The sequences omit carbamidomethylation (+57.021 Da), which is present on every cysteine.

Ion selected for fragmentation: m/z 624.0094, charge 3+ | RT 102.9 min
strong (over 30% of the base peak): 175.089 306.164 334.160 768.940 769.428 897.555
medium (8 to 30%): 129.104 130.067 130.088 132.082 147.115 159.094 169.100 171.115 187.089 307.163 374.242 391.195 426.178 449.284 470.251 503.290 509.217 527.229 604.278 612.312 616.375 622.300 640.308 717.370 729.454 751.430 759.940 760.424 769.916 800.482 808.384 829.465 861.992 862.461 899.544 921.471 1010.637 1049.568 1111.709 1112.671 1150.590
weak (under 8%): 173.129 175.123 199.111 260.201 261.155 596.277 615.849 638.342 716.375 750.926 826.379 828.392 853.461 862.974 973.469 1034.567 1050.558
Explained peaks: 147.12 y1, 260.20 y2, 374.24 y3, 503.29 y4, 616.38 y5, 729.45 y6, 897.56 y8, 449.28 y8++, 1010.64 y9, 768.94 y15++, 334.16 b2, 973.47 b9, 862.46 b16++, 129.10 y1-H2O, 130.09 y1-NH3, 760.42 y15-NH3++, 853.46 y16-NH3++, 306.16 a2, 159.09 imm W
Peptide: FWGSGSHTLPALLENLK [0.99]
Theoretical neutral mass: 1868.9785 Da
Matched intensity: 41%
Backbone bonds with an ion: 9 of 16
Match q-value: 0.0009
From protein: Transferrin receptor protein 1 (TFRC, P02786)
Location: 701-717
Species: Homo sapiens
Peptide ends: one end was not made by the enzyme

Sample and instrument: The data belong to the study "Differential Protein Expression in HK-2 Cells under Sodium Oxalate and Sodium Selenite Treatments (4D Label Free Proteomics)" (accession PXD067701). The sample comes from Homo sapiens. Conditions of this sample: strain: HK-2; material: cells; treatment: sodium oxalate. Protein digestion was performed with trypsin. MS2 spectra: HCD, acquired on Q Exactive.